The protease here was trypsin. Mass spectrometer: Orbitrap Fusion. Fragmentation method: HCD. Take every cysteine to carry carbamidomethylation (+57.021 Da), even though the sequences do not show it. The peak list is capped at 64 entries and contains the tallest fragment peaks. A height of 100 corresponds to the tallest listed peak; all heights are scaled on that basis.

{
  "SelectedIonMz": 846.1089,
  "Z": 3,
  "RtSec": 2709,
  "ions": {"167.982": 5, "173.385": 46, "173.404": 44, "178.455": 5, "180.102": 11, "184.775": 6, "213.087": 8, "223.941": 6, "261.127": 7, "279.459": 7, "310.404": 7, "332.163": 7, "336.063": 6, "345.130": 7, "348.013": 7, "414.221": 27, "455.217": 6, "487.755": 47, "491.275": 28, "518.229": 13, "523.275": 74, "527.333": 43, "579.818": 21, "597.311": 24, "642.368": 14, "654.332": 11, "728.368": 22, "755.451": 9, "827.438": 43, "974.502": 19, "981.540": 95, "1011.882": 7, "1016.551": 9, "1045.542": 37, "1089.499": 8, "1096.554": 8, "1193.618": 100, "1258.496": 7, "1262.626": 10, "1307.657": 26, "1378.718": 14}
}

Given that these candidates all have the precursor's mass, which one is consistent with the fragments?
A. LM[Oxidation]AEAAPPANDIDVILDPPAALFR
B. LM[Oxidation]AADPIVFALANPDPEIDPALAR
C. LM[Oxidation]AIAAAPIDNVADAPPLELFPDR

LM[Oxidation]AADPIVFALANPDPEIDPALAR, listed as B. b and y ions with a match: 2 for A, 18 for B and 2 for C.

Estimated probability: 99%
Fragment assignments: 527.33 (y5), 642.37 (y6 +D), 755.45 (y7 +I), 981.54 (y9 +PE), 491.28 (y9^2), 1096.55 (y10 +D), 1193.62 (y11 +P), 597.31 (y11^2), 1307.66 (y12 +N), 654.33 (y12^2), 1378.72 (y13 +A), 261.13 (b2 +LM[Oxidation]), 332.16 (b3 +A), 518.23 (b5 +AD), 728.37 (b7 +PI), 827.44 (b8 +V), 974.50 (b9 +F), 1045.54 (b10 +A), 213.09 (internal DP), 455.22 (internal DPEI)